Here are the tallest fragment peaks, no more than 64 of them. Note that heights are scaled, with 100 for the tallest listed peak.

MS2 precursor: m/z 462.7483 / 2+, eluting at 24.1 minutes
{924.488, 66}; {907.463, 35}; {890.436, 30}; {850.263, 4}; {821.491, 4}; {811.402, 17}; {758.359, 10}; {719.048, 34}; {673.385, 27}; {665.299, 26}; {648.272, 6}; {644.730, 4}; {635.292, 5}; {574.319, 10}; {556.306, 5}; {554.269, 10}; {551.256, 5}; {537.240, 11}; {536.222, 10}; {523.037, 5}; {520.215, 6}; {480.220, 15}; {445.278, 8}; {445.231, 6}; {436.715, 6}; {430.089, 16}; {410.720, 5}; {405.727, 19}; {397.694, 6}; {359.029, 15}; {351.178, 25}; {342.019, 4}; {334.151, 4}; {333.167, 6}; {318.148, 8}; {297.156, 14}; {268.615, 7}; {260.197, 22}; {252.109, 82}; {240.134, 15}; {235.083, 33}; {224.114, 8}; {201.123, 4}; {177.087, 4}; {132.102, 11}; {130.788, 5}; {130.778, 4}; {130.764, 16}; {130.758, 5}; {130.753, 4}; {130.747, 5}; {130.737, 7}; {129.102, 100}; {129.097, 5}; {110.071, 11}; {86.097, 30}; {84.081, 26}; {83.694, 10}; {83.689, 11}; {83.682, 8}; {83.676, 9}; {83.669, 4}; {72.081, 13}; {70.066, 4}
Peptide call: NHVEGQKL (99%)
PTMs: none; Calculated monoisotopic mass: 923.4825 Da; Mass error: -0.5 ppm; Matched intensity: 49%; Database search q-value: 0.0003; Protein: Cytoplasmic dynein 1 heavy chain 1 (DYNC1H1, Q14204); Protein positions: 675-682; Neutral mass: 923.482 Da
Marked peaks: Imm-V (72.081) | Imm-K-NH3 (84.081) | Imm-L/I (86.097) | Imm-H (110.071) | y1 (132.102) | a2 (224.114) | b2-NH3 (235.083) | b2 (252.109) | y2 (260.197) | b3-H2O (333.167) | b3-NH3 (334.151) | b3 (351.178) | y7^2 (405.727) | y4 (445.278) | b4 (480.220) | b5-NH3 (520.215) | b5 (537.240) | y5-H2O (556.306) | y5 (574.319) | b6-NH3 (648.272) | b6 (665.299) | y6 (673.385) | p (924.488)

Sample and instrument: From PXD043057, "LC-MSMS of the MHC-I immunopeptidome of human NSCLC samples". The sample is from Homo sapiens. The sample: material: lung tumor tissue; clinical group: non-small cell lung carcinoma; extract: MHC class I immunoprecipitation (W6/32), eluted peptides. The spectra come from peptides that were not subjected to protease digestion. Acquisition instrument: orbitrap.